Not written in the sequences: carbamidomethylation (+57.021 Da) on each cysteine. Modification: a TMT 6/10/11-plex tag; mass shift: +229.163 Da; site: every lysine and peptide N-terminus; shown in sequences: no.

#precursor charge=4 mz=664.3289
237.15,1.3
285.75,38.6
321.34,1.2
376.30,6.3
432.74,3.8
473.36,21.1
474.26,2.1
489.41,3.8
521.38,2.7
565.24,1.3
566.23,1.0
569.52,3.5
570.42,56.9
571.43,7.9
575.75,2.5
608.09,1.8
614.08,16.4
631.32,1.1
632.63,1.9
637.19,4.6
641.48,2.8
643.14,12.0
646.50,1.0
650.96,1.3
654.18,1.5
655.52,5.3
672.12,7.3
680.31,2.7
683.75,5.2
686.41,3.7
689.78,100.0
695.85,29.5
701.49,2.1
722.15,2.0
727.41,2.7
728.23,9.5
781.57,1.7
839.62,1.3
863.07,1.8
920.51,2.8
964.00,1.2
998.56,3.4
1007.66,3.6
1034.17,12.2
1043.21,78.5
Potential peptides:
- DAPVDHLGTEHCYDSSAPPK (99%)
Modified residues: only the fixed ones | Monoisotopic mass: 2653.2848 Da | Precursor error: +0.6 ppm | Intensity explained: 67% | Bond coverage: 11 of 19 | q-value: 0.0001 | Measured neutral mass: 2653.286 Da | Residues whose order the peaks leave open: D1-D5, G8-E10, C12-D14
Fragment matches: 1043.21 -> b17++ | 570.42 -> y3+ | 285.75 -> y3++ | 695.85 -> y10++ | 473.36 -> y2+ | 614.08 -> b14+++ | 1034.17 -> b17-H2O++ | 643.14 -> b15+++ | 728.23 -> b18+++ | 571.43 -> y3+ isotope | 376.30 -> y1+ | 489.41 -> b7++ | 432.74 -> b6++ | 1007.66 -> b16++ | 998.56 -> b16-H2O++ | 920.51 -> b14++ | 641.48 -> y4+ | 727.41 -> b5+ | 474.26 -> y2+ isotope | 701.49 -> b11++

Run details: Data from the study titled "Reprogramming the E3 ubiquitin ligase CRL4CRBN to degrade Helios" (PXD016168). Sample source (organism): Homo sapiens. Sample conditions: run type: fraction series; strain: Jurkat; material: cells; health: T-cell acute lymphoblastic leukemia cell line; time: 4 hours; tmt channels: vehicle (DMSO) x3, ALV1 1 µM, ALV2 1 µM; fraction: 8. Enzyme: trypsin. Fragmentation was carried out by CID, with Orbitrap Fusion Lumos as the instrument. Fragment m/z values are accurate only to about 0.5.